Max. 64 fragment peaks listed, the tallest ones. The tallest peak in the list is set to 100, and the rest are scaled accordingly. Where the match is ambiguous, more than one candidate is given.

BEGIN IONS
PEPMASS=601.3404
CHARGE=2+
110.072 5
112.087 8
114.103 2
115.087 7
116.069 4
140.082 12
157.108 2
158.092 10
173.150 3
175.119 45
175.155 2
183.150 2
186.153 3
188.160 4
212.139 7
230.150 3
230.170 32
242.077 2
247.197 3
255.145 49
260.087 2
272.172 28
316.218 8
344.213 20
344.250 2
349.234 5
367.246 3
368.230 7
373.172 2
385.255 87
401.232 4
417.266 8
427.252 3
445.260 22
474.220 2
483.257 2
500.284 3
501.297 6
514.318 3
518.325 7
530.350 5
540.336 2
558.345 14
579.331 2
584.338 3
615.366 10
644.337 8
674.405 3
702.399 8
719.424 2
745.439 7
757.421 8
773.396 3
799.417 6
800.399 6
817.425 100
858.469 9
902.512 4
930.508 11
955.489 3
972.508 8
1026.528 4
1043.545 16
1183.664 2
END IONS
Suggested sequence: [TMT6plex]-NTLGSDLPR (prob. 99%)
Molecular formula: C48[13C]4H89N14[15N]O17; Intensity explained: 80%; Backbone bonds with an ion: 8 of 8; Protein match: Maternal embryonic leucine zipper kinase (MELK, Q14680); Protein positions: 45-53; Neutral mass: 1200.666 Da; Residues whose order the peaks leave open: none
Ion assignments: 112.087 (imm R-NH3), 157.108 (y1-H2O), 158.092 (y1-NH3), 175.119 (y1), 230.170 (tag ion), 242.077 (int GSD-H2O), 255.145 (y2-NH3), 260.087 (int GSD), 272.172 (y2), 316.218 (a1), 344.213 (b1), 367.246 (y3-H2O), 368.230 (y3-NH3), 373.172 (int LGSD), 385.255 (y3), 417.266 (a2), 427.252 (b2-H2O), 445.260 (b2), 483.257 (y4-NH3), 500.284 (y4), 530.350 (a3), 540.336 (b3-H2O), 558.345 (b3), 615.366 (b4), 644.337 (y6), 674.405 (a5), 702.399 (b5), 757.421 (y7), 799.417 (b6-H2O), 800.399 (b6-NH3), 817.425 (b6), 858.469 (y8), 902.512 (a7), 930.508 (b7)

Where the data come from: The sample analysed here came from Homo sapiens. Sample details: material: lysate mix of HEK293, K-562, HepG2 cells and placenta; method: kinobeads pull-down, TMT labelled. enzyme=trypsin.